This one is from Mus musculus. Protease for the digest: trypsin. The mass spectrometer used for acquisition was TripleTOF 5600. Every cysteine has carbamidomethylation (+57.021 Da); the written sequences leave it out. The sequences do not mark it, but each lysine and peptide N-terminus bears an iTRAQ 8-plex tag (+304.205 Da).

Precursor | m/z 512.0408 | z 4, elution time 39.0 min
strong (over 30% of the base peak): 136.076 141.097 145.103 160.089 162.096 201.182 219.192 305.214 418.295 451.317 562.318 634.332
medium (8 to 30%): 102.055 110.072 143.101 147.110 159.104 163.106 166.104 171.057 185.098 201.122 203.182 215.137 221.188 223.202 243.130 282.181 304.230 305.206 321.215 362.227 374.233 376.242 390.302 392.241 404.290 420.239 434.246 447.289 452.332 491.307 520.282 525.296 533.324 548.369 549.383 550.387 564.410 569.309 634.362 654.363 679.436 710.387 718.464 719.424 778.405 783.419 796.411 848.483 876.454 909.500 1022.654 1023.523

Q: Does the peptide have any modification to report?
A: Modifications to report: none.

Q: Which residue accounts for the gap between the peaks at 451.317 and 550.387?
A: With a residue mass of 99.068, valine (V) matches the gap of 99.070.

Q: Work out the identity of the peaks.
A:
102.055: E immonium
305.214: whole tag
376.242: b1
447.289: b2
451.317: y1
550.387: y2
562.318: b3
679.436: y3
778.405: b5-H2O
796.411: b5
909.500: b6

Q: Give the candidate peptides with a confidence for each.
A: AADFSLEASVAEVK
Est. probability: 99%
Alternatives: none found

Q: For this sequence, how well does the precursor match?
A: The deviation from the calculated m/z of 512.0398 is +1.9 ppm.

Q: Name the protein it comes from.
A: Kinetochore-associated protein DSN1 homolog (Dsn1, Q9CYC5), residues 198 to 211.

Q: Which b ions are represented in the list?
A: b1, b2, b3, b5 and b6.

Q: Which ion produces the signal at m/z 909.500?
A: Peak m/z 909.500 -> b6: the first 6 residues (AADFSL), charge 1+.